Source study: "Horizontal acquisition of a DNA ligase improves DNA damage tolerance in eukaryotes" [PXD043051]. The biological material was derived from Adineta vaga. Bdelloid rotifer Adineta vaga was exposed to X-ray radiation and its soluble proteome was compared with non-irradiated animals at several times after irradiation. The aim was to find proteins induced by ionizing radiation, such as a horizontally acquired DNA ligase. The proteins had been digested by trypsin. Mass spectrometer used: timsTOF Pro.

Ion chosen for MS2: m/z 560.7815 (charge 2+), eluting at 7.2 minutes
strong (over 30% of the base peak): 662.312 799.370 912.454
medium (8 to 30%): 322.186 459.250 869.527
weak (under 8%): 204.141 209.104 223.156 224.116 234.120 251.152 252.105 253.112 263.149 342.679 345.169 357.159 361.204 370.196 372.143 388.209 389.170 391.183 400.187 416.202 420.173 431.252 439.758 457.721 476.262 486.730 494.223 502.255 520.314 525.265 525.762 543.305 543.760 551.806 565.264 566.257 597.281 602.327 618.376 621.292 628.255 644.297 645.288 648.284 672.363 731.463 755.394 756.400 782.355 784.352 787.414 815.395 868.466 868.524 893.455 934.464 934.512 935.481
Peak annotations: y4 = 565.264 | y5 +P = 662.312 | y6 +H = 799.370 | y6^2+ = 400.187 | y7 +I = 912.454 | y8^2+ +H = 525.265 | b2 +AH = 209.104 | b3 +I = 322.186 | b4 +H = 459.250 | b6^2+ +PQ = 342.679 | b7 +M = 815.395 | y3-NH3 = 420.173 | y5-NH3 = 645.288 | y6-NH3 = 782.355 | a4 = 431.252 | int. HI-CO = 223.156 | int. HI = 251.152 | int. PQM = 357.159 | int. HIH = 388.209 | int. IHPQ = 476.262
Rank 1: AHIHPQMMR (prob. 99%)
Modified residues: none
Calculated monoisotopic mass: 1119.5430 Da
Share of listed intensity explained: 64%
Backbone bonds with an ion: 7 of 8
Neutral mass: 1119.548 Da